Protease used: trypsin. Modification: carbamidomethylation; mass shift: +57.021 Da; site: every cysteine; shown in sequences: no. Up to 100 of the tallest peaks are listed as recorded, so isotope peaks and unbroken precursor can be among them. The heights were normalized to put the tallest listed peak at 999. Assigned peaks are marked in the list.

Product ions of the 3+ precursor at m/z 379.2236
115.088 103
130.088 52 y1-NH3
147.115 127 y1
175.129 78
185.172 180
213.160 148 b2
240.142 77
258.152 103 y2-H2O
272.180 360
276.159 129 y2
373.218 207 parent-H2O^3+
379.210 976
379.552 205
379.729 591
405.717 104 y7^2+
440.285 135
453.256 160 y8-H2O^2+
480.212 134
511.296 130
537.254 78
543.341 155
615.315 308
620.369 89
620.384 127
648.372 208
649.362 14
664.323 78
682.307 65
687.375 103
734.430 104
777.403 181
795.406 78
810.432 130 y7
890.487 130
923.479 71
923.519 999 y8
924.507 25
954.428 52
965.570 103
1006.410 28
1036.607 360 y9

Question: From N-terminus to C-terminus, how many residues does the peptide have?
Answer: The peptide has 10 residues.

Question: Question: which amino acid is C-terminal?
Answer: Lysine [K].

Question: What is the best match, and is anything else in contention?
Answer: VLLGRPSHEK, probability 0.99